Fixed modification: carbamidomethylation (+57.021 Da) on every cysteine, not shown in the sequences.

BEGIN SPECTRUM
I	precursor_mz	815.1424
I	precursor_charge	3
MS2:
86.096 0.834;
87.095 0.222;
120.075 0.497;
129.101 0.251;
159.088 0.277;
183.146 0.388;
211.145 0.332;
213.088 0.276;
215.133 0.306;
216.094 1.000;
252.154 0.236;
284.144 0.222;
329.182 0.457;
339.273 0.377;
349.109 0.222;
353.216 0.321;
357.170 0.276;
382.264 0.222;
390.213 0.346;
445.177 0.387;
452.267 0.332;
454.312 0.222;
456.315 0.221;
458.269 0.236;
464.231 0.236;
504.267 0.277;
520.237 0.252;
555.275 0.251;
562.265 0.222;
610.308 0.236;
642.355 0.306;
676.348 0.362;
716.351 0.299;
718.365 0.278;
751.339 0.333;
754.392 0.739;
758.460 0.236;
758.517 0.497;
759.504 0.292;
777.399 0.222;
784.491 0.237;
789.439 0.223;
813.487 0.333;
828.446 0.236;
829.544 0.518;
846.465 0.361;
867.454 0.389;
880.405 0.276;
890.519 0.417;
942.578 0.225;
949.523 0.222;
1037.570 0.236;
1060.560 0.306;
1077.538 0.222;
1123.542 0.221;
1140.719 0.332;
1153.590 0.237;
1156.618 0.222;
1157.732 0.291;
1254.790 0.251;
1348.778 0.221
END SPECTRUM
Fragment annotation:
86.10 → immonium L/I
216.09 → b2
329.18 → b3
555.28 → b5
829.54 → y7
Proposed sequence: TNLPEYLQTLLNTLAPLLLFR
Reliability: tentative

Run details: The sample was prepared from Homo sapiens. Sample details: material: induced pluripotent stem cells; strain: 32R1-P32. The protein sample was treated with trypsin for digestion. The measurements were made on TripleTOF 5600.